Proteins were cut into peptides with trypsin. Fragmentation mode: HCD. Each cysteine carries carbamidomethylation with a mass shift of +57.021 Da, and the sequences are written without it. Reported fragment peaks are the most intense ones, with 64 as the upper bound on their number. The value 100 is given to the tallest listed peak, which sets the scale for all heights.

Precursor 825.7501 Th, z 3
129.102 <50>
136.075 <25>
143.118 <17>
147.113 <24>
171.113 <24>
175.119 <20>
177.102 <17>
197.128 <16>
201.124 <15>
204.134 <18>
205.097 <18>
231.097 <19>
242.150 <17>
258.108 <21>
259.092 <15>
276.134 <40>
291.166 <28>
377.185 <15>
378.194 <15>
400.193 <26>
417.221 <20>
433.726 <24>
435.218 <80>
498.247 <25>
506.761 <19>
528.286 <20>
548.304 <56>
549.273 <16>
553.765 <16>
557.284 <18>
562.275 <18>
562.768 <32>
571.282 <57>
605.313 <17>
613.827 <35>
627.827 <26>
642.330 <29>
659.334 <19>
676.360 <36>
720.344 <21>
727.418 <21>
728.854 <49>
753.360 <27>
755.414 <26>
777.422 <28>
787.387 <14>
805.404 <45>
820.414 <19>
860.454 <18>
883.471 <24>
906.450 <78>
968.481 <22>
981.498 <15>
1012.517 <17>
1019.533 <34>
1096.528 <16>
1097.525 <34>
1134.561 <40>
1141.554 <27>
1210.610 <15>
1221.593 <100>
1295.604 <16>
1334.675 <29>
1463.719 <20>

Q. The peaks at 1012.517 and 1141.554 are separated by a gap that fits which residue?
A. The distance between the peaks is 129.037, which fits the residue mass of glutamate (E), 129.043.

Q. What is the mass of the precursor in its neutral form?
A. 2474.228 Da, the result of (m/z minus 1.00728) times 3.

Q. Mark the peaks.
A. y1-H2O 129.102 | LG-CO internal 143.118 | y1 147.113 | LG internal 171.113 | IS internal 201.124 | y2 204.134 | TE internal 231.097 | LQ internal 242.150 | QE internal 258.108 | EE internal 259.092 | y3 291.166 | y4 378.194 | b3 400.193 | b7-NH3²⁺ 433.726 | y5 435.218 | b8-NH3²⁺ 498.247 | b8²⁺ 506.761 | b4 528.286 | y6 548.304 | b9-H2O²⁺ 562.275 | b9-NH3²⁺ 562.768 | b9²⁺ 571.282 | b10²⁺ 627.827 | b5 642.330 | y7-NH3 659.334 | y7 676.360 | b12-NH3²⁺ 720.344 | a6 727.418 | b12²⁺ 728.854 | b6 755.414 | y8-H2O 787.387 | y8 805.404 | b7 883.471 | y9 906.450 | b8 1012.517 | y10 1019.533 | y11 1134.561 | b9 1141.554 | y12 1221.593 | y13 1334.675 | y14 1463.719

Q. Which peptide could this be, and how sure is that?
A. RENKNLQEEISDLTEQLGSSGK
Confidence: 0.99